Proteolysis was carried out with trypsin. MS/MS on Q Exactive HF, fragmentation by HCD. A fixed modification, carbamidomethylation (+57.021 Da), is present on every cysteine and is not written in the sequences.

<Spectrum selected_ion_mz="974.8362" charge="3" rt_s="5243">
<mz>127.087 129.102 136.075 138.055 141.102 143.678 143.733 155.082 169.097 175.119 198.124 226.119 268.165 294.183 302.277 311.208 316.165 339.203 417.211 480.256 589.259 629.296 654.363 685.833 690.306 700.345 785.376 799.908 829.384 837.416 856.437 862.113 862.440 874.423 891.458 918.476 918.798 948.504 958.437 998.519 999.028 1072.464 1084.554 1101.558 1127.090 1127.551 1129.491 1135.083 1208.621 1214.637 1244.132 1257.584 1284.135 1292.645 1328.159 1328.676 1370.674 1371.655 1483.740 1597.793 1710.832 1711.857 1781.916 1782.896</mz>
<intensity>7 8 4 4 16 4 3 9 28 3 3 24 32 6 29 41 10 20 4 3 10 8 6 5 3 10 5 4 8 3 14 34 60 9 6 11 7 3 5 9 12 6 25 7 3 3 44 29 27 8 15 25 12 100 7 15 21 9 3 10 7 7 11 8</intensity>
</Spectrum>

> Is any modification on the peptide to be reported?
No, nothing to report.

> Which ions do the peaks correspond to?
y1 = 175.119; y4 = 480.256; y6 = 700.345; y7 = 829.384; y8 = 958.437; y9 = 1072.464; y10 = 1129.491; y11 = 1257.584; y11^2+ = 629.296; y12 = 1370.674; y12^2+ = 685.833; y13 = 1483.740; y14 = 1597.793; y16 = 1781.916; y16^2+ = 891.458; y18^2+ = 998.519; y20^2+ = 1084.554; y21^2+ = 1135.083; y22^2+ = 1208.621; y23^2+ = 1244.132; y24^2+ = 1292.645; y25^2+ = 1328.159; b3 = 268.165; b4 = 339.203; b7 = 654.363; y3-17 = 316.165; y24-17^2+ = 1284.135; a4 = 311.208; GP-28 internal = 127.087; PA-28 internal = 141.102; GP internal = 155.082; PA internal = 169.097; GPA internal = 226.119; PAFT internal = 417.211; PAFTGD internal = 589.259; imm Y = 136.075; y18^2+ M+1 = 999.028

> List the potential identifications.
IGPAPAFTGDTIALNIIKGNEEGYFGTR, probability 0.99

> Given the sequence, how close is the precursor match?
The calculated m/z equals 974.8381; accordingly, the error equals -1.9 ppm.

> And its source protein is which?
Fibulin-2 (FBLN2, P98095), residues 1106 to 1133.